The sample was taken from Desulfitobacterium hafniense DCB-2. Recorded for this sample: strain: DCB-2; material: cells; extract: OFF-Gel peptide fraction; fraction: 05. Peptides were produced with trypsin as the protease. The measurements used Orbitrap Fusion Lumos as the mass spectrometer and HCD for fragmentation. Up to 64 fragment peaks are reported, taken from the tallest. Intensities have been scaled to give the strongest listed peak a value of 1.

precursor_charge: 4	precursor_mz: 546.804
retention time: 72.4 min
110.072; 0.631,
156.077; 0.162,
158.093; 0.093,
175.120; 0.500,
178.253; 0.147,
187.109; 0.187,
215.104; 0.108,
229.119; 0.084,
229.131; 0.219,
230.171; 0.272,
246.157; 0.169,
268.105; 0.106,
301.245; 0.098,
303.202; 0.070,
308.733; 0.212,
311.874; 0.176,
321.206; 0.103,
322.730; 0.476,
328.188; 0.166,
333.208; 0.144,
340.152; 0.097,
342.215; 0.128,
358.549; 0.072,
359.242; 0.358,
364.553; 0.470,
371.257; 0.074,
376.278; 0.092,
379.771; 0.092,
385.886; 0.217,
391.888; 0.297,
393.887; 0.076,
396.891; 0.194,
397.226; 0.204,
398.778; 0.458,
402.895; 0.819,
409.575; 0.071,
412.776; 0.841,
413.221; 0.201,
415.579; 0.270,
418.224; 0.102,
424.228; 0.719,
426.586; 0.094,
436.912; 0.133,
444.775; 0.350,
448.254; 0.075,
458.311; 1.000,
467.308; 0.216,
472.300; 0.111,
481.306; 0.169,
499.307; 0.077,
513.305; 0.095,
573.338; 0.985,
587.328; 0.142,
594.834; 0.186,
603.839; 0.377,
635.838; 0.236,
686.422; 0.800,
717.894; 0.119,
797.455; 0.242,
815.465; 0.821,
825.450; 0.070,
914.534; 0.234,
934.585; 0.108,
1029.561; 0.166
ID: [TMT6plex]-GK[TMT6plex]PM[Oxidation]H[Oxidation]NDVELDVLAR - moderate
Neutral mass: 2183.187 Da
Marked peaks:
110.072; 0.631 imm(H),
156.077; 0.162 unknown,
158.093; 0.093 y1-NH3,
175.120; 0.500 y1,
178.253; 0.147 unknown,
187.109; 0.187 int(DV-CO),
215.104; 0.108 int(DV),
229.119; 0.084 int(VE),
229.131; 0.219 y2-NH3,
230.171; 0.272 whole tag,
246.157; 0.169 y2,
268.105; 0.106 int(H[Oxidation]N),
301.245; 0.098 unknown,
303.202; 0.070 unknown,
308.733; 0.212 unknown,
311.874; 0.176 unknown,
321.206; 0.103 unknown,
322.730; 0.476 b2²⁺,
328.188; 0.166 int(LDV),
333.208; 0.144 unknown,
340.152; 0.097 unknown,
342.215; 0.128 y3-NH3,
358.549; 0.072 unknown,
359.242; 0.358 y3,
364.553; 0.470 unknown,
371.257; 0.074 b3²⁺,
376.278; 0.092 unknown,
379.771; 0.092 unknown,
385.886; 0.217 b6³⁺,
391.888; 0.297 unknown,
393.887; 0.076 unknown,
396.891; 0.194 unknown,
397.226; 0.204 unknown,
398.778; 0.458 unknown,
402.895; 0.819 unknown,
409.575; 0.071 unknown,
412.776; 0.841 unknown,
413.221; 0.201 unknown,
415.579; 0.270 unknown,
418.224; 0.102 unknown,
424.228; 0.719 b7³⁺,
426.586; 0.094 unknown,
436.912; 0.133 unknown,
444.775; 0.350 b4²⁺,
448.254; 0.075 unknown,
458.311; 1.000 y4,
467.308; 0.216 unknown,
472.300; 0.111 unknown,
481.306; 0.169 unknown,
499.307; 0.077 unknown,
513.305; 0.095 unknown,
573.338; 0.985 y5,
587.328; 0.142 unknown,
594.834; 0.186 unknown,
603.839; 0.377 unknown,
635.838; 0.236 b7²⁺,
686.422; 0.800 y6,
717.894; 0.119 unknown,
797.455; 0.242 y7-H2O,
815.465; 0.821 y7,
825.450; 0.070 unknown,
914.534; 0.234 y8,
934.585; 0.108 unknown,
1029.561; 0.166 y9